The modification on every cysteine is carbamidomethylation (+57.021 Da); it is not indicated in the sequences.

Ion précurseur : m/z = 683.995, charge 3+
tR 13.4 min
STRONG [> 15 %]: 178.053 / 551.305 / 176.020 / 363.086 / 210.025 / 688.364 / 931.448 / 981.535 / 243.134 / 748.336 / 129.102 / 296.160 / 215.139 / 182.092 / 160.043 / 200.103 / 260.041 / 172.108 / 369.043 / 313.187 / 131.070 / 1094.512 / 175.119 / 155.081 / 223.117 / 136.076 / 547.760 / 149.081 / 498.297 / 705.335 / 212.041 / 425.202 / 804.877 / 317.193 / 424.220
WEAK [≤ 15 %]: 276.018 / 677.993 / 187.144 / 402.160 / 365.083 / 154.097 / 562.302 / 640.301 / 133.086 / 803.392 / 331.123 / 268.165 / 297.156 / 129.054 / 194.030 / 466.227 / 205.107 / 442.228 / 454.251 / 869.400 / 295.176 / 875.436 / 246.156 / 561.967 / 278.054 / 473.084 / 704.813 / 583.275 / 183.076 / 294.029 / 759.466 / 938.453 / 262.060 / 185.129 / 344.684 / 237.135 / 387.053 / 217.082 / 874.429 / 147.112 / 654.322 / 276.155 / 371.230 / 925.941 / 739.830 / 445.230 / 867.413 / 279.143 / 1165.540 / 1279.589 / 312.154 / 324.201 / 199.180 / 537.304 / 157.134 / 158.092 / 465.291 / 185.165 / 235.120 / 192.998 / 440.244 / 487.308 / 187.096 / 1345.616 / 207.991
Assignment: QALEISENAYGADHPHAAR (prob. 99%)
Mods: none; Share of listed intensity explained: 47%; Bond coverage: 17 of 18; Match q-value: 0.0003; From protein: Nephrocystin-3 (Nphp3, Q7TNH6); Location: 1005-1023; Measured neutral mass: 2048.963 Da; Order taken from the database: Q1-A2
Peaks accounted for:
* 136.076 = immonium Y
* 157.134 = internal AL-28
* 158.092 = y1-17
* 172.108 = a2
* 175.119 = y1
* 182.092 = b2-18
* 183.076 = b2-17
* 185.129 = internal AL
* 200.103 = b2
* 215.139 = internal LE-28
* 217.082 = internal SE
* 235.120 = internal HP
* 243.134 = internal LE
* 246.156 = y2
* 276.155 = y5^2+
* 295.176 = b3-18
* 296.160 = b3-17
* 313.187 = b3
* 317.193 = y3
* 331.123 = internal SEN
* 344.684 = y6^2+
* 402.160 = internal SENA
* 424.220 = b4-18
* 425.202 = b4-17
* 442.228 = b4
* 454.251 = y4
* 466.227 = y9^2+
* 537.304 = b5-18
* 547.760 = y10^2+
* 551.305 = y5
* 583.275 = y11^2+
* 640.301 = y12^2+
* 677.993 = p-18^3+
* 688.364 = y6
* 704.813 = y13^2+
* 739.830 = y14-17^2+
* 748.336 = y14^2+
* 803.392 = y7
* 804.877 = y15^2+
* 869.400 = y16^2+
* 874.429 = y8
* 925.941 = y17^2+
* 931.448 = y9
* 1094.512 = y10
* 1165.540 = y11
* 1279.589 = y12

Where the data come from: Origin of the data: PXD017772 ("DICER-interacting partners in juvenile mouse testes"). Organism of origin: Mus musculus. Recorded for this sample: material: testis lysate; time: 17-18 days postpartum; treatment: anti-DICER immunoprecipitation; extract: immunoprecipitate, on-bead trypsin digest. The protein sample was treated with trypsin for digestion. Which instrument and fragmentation? Q Exactive HF-X and HCD.